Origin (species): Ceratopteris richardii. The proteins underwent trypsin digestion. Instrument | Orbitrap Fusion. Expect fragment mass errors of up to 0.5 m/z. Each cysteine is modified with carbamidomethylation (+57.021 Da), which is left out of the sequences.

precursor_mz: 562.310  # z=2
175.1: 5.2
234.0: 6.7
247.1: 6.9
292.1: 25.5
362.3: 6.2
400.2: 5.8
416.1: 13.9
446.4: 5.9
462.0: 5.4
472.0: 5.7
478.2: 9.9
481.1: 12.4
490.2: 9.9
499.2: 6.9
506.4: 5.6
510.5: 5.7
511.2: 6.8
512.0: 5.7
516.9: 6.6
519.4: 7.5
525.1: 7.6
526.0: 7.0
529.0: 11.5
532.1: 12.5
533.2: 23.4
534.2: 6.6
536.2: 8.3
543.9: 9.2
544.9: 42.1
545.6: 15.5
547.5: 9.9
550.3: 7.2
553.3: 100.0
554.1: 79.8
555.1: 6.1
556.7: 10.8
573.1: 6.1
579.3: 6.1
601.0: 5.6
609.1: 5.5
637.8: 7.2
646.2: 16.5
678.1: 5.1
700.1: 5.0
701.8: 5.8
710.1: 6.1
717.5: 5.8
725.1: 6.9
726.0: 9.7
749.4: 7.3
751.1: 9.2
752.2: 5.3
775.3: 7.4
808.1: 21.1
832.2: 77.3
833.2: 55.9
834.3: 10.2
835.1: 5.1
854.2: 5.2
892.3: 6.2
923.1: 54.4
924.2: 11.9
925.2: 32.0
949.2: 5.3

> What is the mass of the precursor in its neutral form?
1122.605 Da. Working: subtract the proton mass 1.00728 from the m/z, then multiply by 2.

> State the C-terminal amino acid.
Arginine [R].

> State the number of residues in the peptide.
The peptide is 10 residues long.

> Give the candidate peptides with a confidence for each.
  YKGEISSIAR	99%

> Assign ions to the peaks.
precursor-18^2 553.3; y8 832.2; b2 292.1; y5 533.2; y6 646.2; y9^2 481.1; b4 478.2; y7 775.3; y5 M+1 534.2; b5-18 573.1; y1 175.1; b6 678.1

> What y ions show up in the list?
y1, y5, y6, y7, y8 and y9.

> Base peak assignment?
The ion observed at m/z 553.3 is precursor-18^2. It represents the whole peptide after loss of water.